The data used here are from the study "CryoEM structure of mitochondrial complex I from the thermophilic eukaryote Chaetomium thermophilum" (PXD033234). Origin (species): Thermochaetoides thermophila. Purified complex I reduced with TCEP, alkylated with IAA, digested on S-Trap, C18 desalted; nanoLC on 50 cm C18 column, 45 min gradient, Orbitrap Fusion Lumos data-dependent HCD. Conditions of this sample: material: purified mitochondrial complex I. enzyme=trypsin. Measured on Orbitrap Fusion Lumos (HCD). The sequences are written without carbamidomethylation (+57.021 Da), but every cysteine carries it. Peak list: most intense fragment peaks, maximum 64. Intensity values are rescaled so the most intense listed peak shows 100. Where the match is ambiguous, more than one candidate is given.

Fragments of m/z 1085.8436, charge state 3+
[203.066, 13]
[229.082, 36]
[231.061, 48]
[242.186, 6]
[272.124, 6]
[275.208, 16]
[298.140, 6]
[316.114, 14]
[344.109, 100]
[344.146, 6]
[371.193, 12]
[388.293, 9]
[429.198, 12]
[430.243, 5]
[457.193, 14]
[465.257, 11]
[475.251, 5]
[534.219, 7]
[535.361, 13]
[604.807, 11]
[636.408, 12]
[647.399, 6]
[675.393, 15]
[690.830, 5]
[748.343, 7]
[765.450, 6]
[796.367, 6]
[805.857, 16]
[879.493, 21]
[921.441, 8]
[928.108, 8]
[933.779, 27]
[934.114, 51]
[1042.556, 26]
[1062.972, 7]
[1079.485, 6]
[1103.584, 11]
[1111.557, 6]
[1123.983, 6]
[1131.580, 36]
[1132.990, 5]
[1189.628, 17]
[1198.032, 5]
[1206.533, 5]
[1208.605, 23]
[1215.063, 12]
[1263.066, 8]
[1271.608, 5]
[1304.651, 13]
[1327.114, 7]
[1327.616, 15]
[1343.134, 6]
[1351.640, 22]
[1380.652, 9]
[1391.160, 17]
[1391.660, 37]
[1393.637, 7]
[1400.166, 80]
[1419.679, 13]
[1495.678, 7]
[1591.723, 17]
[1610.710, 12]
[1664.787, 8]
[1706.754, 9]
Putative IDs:
* [+42.0106]-ADDLPPNRPLPSSFDGDDDFYNETFLKK [firm, 99%]
Mods: acetylation on the N-terminus
Elemental formula: C146H211N35O50
Monoisotopic mass: 3254.5044 Da
Mass error: +1.4 ppm
Intensity explained: 70%
Bond coverage: 18 of 27
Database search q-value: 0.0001
Source protein: HIG1 domain-containing protein (CTHT_0048130, G0SAX4)
Protein's organism: Chaetomium thermophilum
Measured neutral mass: 3254.509 Da
Residues whose order the peaks leave open: A1-D2, P6-R8, P9-L10, P11-F14, G16-D17
Explained peaks: 275.208 y2 +KK, 388.293 y3 +L, 535.361 y4 +F, 636.408 y5 +T, 765.450 y6 +E, 879.493 y7 +N, 1042.556 y8 +Y, 1189.628 y9 +F, 1304.651 y10 +D, 1419.679 y11 +D, 1591.723 y13 +GD, 796.367 y13²⁺, 1706.754 y14 +D, 1062.972 y18²⁺, 1351.640 y23²⁺, 1400.166 y24²⁺ +P, 229.082 b2 +[+42.0106]-AD, 344.109 b3 +D, 457.193 b4 +L, 921.441 b8, 1131.580 b10 +PL, 1664.787 b15, 1343.134 y23-NH3²⁺, 1391.160 y24-H2O²⁺, 1391.660 y24-NH3²⁺, 316.114 a3, 429.198 a4, 1103.584 a10, 203.066 DD-CO internal, 231.061 DD internal, 242.186 LK internal, 272.124 PSS internal, 344.146 DDL internal, 465.257 PPNR internal, 534.219 PSSFD internal, 675.393 PPNRPL internal